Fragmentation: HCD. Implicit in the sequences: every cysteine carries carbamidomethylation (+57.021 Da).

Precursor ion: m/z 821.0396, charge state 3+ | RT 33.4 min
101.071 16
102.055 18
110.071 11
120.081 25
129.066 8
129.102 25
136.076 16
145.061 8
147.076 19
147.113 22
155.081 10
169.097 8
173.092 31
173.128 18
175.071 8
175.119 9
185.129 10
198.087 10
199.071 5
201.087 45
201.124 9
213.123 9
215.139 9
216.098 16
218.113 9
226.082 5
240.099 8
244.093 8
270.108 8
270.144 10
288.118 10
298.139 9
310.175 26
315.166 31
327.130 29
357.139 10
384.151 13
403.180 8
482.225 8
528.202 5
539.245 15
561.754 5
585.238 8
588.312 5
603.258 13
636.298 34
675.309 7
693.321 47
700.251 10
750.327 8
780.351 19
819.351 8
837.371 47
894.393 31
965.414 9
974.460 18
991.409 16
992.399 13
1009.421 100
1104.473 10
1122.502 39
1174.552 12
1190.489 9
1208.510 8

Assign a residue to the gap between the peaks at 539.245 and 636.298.
The observed gap, 97.053, agrees with the residue mass of proline (P), 97.053.

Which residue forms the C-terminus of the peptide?
Lysine, written K.

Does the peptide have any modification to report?
Yes, it has deamidation on N15.

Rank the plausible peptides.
{"AESSLDFSQSSSLLN[Deamidated]GGSGPGGDYK": "99%"}

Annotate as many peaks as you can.
101.071 [imm. Q], 102.055 [imm. E], 120.081 [imm. F], 129.102 [y1-H2O], 136.076 [imm. Y], 145.061 [int GS], 147.076 [y2-NH3++], 147.113 [y1], 155.081 [int GP], 173.092 [a2], 173.128 [int SL-CO], 175.071 [int SS], 198.087 [int SQ-H2O], 201.087 [b2], 201.124 [int SL], 216.098 [int SQ], 270.108 [b3-H2O], 288.118 [b3], 310.175 [y2], 327.130 [int PGGD], 357.139 [b4-H2O], 403.180 [int SSLD], 482.225 [y4], 539.245 [y5], 561.754 [y12++], 603.258 [b6], 636.298 [y6], 675.309 [y7-H2O], 693.321 [y7], 750.327 [b7], 780.351 [y8], 819.351 [b8-H2O], 837.371 [b8], 894.393 [y10], 965.414 [b9], 991.409 [y11-H2O], 992.399 [y11-NH3], 1009.421 [y11], 1122.502 [y12], 1208.510 [b12-H2O]

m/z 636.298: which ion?
The m/z 636.298 peak is y6, meaning the last 6 residues (PGGDYK), charge 1+.

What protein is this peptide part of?
Neurofilament medium polypeptide (NEFM, P07197), residues 71 to 95.

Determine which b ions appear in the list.
b2, b3, b6, b7, b8 and b9.